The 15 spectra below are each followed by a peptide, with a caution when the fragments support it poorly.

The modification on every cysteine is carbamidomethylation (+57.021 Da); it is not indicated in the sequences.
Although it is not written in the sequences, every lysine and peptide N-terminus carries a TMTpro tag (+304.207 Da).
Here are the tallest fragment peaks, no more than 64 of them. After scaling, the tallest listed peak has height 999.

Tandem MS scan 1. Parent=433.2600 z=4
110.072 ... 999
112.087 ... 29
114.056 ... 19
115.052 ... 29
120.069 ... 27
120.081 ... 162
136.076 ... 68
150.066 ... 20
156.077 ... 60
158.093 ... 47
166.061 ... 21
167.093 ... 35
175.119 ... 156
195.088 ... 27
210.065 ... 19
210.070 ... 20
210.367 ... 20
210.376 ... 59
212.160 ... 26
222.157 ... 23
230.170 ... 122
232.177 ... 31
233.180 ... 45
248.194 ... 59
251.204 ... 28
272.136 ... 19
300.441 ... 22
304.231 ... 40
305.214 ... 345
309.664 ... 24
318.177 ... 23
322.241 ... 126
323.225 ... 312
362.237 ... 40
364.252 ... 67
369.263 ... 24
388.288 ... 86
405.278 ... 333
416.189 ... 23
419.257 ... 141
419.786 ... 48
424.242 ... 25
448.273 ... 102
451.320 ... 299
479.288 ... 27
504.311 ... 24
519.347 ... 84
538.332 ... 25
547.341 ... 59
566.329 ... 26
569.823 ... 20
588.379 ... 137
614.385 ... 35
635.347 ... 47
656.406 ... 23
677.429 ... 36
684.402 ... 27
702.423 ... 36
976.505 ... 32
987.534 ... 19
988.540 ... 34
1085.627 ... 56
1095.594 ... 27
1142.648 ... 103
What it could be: unknown

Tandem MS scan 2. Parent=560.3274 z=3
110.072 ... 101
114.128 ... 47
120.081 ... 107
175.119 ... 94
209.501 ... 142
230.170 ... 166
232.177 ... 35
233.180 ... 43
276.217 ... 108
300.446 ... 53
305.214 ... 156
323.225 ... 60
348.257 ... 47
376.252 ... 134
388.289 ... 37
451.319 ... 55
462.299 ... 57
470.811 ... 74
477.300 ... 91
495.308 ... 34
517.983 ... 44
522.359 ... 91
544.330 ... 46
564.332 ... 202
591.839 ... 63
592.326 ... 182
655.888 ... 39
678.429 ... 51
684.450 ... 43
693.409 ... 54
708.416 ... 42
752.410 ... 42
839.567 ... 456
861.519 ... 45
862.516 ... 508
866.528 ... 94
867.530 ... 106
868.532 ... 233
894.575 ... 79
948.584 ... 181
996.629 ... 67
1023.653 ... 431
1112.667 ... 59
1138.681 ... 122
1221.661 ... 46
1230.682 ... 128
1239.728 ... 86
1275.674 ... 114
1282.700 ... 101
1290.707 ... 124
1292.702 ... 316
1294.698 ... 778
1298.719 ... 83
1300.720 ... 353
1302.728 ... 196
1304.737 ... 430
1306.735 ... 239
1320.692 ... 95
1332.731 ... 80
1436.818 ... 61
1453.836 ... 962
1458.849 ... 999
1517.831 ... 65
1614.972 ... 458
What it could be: unknown

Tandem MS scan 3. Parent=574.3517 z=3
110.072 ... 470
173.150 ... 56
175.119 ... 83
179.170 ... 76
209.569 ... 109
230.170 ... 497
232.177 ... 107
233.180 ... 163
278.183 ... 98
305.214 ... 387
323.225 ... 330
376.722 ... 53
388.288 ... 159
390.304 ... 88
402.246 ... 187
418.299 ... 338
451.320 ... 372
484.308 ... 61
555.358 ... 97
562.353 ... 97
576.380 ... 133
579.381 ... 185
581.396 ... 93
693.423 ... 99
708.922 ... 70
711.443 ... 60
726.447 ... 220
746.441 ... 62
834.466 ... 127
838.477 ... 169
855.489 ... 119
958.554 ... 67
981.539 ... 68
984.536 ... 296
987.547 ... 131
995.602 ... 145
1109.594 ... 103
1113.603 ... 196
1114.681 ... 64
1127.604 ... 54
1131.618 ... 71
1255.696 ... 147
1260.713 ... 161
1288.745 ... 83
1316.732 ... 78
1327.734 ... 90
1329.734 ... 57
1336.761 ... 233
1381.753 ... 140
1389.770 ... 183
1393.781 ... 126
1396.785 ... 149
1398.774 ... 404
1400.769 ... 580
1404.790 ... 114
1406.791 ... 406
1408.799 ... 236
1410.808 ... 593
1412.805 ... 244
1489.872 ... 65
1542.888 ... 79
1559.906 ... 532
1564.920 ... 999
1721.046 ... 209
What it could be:
1) KELGSM[Oxidation]K, probability 0.55
2) KEERPRAAR, probability 0.05
3) something unlisted, probability 0.40
Another sequence also explains some of the peaks.
Fragment assignments (best match):
tag ion 305.21
y1 451.32
b5++ 562.35
y5-NH3 838.48
y5 855.49
y6 984.54
p 1721.05

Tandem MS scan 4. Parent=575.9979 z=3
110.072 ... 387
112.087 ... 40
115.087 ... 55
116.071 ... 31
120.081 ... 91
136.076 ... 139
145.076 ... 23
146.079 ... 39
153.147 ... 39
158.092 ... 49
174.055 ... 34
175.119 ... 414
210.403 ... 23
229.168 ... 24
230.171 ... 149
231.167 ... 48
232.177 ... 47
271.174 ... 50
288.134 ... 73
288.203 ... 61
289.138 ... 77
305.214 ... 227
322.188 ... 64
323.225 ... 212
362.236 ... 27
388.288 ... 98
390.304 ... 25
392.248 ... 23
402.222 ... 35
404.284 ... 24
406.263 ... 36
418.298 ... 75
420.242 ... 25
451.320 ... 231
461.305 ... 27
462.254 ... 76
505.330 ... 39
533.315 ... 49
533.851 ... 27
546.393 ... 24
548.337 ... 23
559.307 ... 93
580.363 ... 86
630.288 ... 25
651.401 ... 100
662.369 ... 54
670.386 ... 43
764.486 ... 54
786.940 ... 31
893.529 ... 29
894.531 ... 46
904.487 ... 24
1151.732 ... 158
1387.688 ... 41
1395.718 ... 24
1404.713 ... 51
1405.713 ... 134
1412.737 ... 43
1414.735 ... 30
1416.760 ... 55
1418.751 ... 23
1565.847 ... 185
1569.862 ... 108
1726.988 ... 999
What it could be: not identified

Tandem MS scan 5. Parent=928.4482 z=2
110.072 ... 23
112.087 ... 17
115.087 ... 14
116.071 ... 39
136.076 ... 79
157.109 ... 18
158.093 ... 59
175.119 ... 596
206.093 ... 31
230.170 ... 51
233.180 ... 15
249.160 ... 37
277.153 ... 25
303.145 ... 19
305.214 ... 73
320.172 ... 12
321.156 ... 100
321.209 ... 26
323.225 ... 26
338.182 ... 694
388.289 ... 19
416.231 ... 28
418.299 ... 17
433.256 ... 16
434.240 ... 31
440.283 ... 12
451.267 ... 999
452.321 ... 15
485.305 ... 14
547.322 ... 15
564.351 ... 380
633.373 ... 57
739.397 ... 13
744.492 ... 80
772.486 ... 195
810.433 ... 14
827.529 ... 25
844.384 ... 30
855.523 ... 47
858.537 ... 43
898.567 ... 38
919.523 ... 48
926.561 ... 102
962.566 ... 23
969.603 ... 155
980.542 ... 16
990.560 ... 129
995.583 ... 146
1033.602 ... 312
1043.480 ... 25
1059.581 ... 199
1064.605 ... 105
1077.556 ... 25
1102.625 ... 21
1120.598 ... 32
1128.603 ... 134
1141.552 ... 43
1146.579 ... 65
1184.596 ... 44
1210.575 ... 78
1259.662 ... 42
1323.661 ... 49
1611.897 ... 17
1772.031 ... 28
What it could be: none found

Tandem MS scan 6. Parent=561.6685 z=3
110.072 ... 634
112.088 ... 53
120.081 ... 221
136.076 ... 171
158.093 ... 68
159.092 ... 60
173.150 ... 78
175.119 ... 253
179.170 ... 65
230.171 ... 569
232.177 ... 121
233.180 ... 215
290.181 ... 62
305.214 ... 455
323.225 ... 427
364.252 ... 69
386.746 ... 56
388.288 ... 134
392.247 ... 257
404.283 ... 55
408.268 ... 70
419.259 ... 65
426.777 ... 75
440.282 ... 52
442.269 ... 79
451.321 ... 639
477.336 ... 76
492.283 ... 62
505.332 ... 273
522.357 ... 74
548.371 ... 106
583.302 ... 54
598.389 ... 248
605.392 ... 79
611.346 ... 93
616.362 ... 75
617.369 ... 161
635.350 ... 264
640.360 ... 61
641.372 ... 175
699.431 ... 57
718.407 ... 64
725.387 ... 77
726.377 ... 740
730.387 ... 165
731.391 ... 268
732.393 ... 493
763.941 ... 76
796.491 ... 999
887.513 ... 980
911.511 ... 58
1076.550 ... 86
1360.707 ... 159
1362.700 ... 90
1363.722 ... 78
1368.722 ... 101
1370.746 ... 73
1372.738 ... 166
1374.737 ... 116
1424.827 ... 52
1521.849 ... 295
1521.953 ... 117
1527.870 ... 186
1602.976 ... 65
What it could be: no reliable match

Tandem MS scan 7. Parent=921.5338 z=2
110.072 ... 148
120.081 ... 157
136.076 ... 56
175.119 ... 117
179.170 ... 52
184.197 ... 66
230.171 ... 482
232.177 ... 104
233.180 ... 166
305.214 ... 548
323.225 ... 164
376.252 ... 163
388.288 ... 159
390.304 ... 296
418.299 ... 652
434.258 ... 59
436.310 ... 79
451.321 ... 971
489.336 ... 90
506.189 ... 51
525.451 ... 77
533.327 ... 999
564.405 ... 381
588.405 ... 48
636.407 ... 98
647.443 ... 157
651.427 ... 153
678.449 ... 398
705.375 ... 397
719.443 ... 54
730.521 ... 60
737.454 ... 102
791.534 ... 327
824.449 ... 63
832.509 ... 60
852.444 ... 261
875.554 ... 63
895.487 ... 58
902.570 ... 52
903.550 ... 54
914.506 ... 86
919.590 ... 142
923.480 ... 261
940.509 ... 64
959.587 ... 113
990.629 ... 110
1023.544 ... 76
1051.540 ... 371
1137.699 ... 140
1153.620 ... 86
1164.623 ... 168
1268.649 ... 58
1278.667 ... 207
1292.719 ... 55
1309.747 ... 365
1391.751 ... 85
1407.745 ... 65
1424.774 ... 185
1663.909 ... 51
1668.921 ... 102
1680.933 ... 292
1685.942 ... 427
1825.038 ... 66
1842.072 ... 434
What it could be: no confident match

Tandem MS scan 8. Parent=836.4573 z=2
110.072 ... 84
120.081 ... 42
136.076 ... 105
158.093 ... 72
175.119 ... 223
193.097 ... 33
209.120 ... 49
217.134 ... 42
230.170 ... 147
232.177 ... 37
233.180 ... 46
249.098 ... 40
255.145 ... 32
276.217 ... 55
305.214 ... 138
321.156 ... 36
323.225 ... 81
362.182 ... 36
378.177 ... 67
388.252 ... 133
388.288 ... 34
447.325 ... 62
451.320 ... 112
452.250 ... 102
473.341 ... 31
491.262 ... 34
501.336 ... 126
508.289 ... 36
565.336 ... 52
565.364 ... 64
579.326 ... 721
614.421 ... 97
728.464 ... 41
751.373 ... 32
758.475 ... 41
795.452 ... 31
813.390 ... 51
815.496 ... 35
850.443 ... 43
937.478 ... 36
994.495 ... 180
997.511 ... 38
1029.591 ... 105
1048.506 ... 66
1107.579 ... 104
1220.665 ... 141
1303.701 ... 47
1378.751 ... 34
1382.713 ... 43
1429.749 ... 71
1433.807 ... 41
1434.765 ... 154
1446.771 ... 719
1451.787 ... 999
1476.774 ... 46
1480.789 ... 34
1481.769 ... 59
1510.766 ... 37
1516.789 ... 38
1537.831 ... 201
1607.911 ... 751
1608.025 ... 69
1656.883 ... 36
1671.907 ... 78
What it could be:
1) M[Oxidation]ILQQDFTSIR, probability 0.55
2) something unlisted, probability 0.45
Fragment assignments:
imm F 120.08
y1-NH3 158.09
y1 175.12
tag ion 305.21
b1 452.25
b2-CH4SO 501.34
b2 565.34
b3-CH4SO 614.42
y8 994.50
y9 1107.58
y10 1220.67
p 1671.91

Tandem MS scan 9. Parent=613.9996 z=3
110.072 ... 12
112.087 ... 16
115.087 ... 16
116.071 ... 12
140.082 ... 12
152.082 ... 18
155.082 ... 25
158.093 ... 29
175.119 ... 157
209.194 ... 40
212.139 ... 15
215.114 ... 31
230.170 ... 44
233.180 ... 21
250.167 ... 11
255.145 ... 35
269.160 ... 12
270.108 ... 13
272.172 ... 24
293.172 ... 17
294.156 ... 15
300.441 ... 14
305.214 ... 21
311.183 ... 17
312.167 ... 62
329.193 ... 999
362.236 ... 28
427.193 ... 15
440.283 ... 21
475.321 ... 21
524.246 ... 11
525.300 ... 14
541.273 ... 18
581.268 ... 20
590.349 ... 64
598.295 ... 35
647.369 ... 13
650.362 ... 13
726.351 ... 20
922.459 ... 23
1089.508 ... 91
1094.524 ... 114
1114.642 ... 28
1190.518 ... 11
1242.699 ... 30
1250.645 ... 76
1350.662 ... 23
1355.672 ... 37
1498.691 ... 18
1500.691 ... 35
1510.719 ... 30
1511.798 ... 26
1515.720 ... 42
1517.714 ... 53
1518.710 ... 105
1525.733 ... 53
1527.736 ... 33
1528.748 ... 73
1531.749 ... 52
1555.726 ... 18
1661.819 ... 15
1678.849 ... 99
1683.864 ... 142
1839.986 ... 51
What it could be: no peptide assigned

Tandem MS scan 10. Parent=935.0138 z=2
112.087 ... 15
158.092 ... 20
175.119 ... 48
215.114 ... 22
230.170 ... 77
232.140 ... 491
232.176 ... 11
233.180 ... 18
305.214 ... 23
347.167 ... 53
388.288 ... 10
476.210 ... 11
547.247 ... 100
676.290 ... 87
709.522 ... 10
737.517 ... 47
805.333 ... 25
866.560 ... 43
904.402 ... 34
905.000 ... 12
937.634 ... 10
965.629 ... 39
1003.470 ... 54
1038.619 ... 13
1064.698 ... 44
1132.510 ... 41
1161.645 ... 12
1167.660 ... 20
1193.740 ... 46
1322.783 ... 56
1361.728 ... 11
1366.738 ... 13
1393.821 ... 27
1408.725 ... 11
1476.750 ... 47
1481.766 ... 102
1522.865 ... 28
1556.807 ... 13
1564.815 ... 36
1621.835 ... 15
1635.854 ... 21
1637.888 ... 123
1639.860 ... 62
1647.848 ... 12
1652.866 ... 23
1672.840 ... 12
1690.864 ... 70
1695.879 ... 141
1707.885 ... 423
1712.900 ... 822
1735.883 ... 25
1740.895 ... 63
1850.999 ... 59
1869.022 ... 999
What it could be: no peptide assigned

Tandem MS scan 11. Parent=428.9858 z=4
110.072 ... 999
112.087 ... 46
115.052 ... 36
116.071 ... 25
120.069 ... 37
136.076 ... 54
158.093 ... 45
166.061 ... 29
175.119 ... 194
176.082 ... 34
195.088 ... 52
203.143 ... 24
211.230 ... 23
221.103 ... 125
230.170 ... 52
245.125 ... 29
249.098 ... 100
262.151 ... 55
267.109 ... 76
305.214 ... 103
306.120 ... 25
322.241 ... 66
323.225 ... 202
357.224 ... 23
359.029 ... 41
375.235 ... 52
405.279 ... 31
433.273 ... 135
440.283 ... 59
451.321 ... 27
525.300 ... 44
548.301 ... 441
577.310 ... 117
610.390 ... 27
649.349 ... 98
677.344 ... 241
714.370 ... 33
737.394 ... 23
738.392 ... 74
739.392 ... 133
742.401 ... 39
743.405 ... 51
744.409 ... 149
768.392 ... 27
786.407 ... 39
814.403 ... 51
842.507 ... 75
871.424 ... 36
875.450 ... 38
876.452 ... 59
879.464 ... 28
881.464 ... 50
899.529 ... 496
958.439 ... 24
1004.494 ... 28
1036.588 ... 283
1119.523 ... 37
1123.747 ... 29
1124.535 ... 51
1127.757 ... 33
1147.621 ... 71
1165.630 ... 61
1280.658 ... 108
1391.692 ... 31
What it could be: none found

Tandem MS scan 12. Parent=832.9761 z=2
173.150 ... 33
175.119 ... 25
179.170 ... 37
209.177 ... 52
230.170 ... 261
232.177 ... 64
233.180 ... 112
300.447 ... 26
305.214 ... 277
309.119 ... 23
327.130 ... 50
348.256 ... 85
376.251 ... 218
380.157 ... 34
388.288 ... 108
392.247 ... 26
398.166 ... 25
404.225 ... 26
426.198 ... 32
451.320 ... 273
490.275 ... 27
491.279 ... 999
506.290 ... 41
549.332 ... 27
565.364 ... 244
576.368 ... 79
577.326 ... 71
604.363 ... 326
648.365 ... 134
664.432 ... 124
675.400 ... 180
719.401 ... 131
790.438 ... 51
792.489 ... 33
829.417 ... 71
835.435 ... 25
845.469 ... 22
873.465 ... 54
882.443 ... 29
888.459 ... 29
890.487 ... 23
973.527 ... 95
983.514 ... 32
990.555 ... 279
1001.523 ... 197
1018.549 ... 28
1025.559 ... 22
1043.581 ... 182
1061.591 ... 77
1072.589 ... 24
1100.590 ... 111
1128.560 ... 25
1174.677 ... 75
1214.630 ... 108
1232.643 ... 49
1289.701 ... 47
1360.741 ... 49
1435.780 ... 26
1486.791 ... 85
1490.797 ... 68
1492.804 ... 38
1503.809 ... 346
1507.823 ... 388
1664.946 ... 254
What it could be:
1) ADLAISHSDK, probability 0.40
2) ALDAISHSDK, probability 0.15
3) something unlisted, probability 0.45
The peaks leave doubt about the order of one residue pair.
Fragment assignments (best match):
tag ion 305.21
a1 348.26
b1 376.25
y1 451.32
b2 491.28
a3 576.37
b3 604.36
b4 675.40
y4 790.44
y6-NH3 973.53
y6 990.56
y7-H2O 1043.58
y7 1061.59
y8 1174.68
b9 1214.63
y9 1289.70
p 1664.95

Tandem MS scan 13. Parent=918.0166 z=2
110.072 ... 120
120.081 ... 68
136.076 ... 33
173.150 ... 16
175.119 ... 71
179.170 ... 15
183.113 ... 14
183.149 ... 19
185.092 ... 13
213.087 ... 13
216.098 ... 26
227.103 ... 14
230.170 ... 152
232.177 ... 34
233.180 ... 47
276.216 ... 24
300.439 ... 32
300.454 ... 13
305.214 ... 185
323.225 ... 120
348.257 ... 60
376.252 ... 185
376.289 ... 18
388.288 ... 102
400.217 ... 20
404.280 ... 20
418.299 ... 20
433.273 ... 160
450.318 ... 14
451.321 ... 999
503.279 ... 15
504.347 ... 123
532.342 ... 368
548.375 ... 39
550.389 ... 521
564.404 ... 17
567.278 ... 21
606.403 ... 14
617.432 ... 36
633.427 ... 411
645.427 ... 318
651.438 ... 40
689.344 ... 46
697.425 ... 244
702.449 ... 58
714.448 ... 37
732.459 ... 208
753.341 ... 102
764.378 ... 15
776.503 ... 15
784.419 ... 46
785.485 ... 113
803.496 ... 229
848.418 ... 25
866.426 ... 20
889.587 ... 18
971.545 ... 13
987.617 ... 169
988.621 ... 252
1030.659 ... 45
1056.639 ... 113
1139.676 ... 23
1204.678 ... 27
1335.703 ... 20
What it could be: none found

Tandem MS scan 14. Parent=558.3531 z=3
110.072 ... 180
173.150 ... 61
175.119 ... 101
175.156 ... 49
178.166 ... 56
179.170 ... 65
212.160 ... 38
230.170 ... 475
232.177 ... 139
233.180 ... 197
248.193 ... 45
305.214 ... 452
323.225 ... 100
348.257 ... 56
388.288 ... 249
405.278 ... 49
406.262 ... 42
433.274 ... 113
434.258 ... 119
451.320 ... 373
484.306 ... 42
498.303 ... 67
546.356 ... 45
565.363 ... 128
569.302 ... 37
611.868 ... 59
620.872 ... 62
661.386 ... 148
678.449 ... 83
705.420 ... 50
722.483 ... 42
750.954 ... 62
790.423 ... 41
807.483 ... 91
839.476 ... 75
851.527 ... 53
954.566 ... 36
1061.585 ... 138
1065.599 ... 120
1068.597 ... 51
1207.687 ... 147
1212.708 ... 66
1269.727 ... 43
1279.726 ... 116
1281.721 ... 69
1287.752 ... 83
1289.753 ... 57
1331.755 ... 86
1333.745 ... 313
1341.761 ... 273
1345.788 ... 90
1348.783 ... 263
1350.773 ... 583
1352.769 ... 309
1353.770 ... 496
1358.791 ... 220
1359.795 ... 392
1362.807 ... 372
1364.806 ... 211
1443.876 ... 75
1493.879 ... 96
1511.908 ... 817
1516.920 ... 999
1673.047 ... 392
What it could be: no confident match

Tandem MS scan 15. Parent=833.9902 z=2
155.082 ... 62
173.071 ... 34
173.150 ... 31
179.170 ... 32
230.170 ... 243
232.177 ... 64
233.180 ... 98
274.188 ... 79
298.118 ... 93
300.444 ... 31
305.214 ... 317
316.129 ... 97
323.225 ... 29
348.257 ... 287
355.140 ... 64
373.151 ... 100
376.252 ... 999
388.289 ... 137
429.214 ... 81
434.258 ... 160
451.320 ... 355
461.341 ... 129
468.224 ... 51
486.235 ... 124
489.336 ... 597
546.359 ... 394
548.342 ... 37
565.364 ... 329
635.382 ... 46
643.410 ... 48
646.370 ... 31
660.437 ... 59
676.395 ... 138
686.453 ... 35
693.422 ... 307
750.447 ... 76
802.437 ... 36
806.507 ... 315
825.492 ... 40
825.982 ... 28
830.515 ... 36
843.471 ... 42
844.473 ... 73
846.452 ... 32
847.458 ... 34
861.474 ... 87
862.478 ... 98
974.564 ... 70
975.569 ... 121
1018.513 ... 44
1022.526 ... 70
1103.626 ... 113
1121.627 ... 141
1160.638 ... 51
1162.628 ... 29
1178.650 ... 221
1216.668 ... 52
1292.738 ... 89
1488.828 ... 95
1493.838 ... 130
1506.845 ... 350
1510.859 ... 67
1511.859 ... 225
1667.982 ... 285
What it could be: no confident match

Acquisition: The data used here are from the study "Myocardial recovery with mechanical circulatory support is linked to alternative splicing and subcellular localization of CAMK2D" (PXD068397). Species: Homo sapiens. The study seeks molecular signatures of myocardial recovery (reverse remodeling) after left ventricular assist device support in heart failure. Paired pre- and post-LVAD myocardial samples from responders and non-responders, plus non-failing control hearts, were profiled by RNA-seq and TMT proteomics and phosphoproteomics, with follow-up in rodent cardiomyocytes and engineered heart tissues. Digestion of the proteins employed trypsin. Note that the instrument was Q Exactive HF-X. Fragment peaks have been charge-reduced to 1+ wherever their charge could be determined.